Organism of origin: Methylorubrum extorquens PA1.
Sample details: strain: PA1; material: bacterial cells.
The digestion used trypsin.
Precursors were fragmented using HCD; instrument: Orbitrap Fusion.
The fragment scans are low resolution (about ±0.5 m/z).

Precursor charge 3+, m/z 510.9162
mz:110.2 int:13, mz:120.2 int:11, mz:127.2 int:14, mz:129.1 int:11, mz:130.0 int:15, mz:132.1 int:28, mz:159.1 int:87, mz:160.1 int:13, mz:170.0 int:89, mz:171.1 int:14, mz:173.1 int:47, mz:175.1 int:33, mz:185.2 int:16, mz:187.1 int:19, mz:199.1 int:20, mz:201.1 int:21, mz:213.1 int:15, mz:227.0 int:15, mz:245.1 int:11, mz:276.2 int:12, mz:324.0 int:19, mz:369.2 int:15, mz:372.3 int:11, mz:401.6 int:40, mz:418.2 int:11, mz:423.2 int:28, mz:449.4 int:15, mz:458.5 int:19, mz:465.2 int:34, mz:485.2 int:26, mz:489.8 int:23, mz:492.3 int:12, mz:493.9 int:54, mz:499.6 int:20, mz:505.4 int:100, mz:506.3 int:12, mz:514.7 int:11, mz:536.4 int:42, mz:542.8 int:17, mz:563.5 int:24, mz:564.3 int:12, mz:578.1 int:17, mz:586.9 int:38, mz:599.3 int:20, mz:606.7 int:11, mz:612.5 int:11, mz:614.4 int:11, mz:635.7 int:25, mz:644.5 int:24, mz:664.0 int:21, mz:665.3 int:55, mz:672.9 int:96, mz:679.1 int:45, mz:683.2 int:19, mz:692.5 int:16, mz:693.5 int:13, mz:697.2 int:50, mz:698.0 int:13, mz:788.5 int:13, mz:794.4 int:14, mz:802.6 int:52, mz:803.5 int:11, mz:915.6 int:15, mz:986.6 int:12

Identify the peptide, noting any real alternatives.
WGDGEALHELFTR
ID confidence: almost certain
Alternative assignments: none close

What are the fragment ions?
{"H immonium": 110.2, "F immonium": 120.2, "W immonium": 159.1, "y1": 175.1, "y2": 276.2, "y6²⁺": 401.6, "y3": 423.2, "y7²⁺": 458.5, "y8²⁺": 493.9, "y4": 536.4, "y10²⁺": 586.9, "y11²⁺": 644.5, "y5": 665.3, "y12²⁺": 672.9, "b12²⁺": 679.1, "y6": 802.6, "y6 M+1": 803.5, "y7": 915.6, "y8": 986.6}

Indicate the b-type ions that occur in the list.
b12.

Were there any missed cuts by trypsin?
No missed sites.

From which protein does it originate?
prephenate dehydrogenase (KEC54_09150, A0AAX3WJX9), residues 266 to 278; number of other genes with the same peptide: 2.